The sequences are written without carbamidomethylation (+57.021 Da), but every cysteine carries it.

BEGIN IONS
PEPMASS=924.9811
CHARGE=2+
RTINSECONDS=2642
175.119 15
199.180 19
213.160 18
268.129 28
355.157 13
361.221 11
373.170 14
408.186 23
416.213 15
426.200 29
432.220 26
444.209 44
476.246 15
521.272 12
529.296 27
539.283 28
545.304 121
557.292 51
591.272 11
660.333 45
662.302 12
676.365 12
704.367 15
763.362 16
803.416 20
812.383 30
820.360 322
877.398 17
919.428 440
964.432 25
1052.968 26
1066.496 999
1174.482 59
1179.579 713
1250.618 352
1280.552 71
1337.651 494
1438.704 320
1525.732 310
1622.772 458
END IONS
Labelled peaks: 175.119 (y1 +R), 432.220 (y3 +QE), 545.304 (y4 +I), 660.333 (y5 +D), 820.360 (y6 +C), 919.428 (y7 +V), 1066.496 (y8 +F), 1179.579 (y9 +L), 1250.618 (y10 +A), 1337.651 (y11 +S), 1438.704 (y12 +T), 1525.732 (y13 +S), 763.362 (y13++), 1622.772 (y14 +P), 199.180 (a2), 373.170 (internal PSTS), 444.209 (internal PSTSA), 557.292 (internal PSTSAL)
Best hit: LLPSTSALFVCDIQER (prob. 99%)
Monoisotopic mass: 1847.9451 Da; Bonds covered: 13 of 15; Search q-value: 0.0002; Protein: Isochorismatase-like domain-containing protein (PPAR00522_LOCUS15219, A0A7S0V9V2); Protein positions: 12-27; Precursor neutral mass: 1847.948 Da; Residues the ladder does not order: Q14-E15

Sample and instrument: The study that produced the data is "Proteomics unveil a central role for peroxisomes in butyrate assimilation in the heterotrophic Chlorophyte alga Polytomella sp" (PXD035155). This one is from Polytomella sp. SAG 198.80. The sample: strain: SAG 198.80; material: cells; medium: HBP medium with butyrate (1 gC/L); time: exponential growth phase. Proteins were digested with trypsin. The peptides were measured on Q Exactive HF.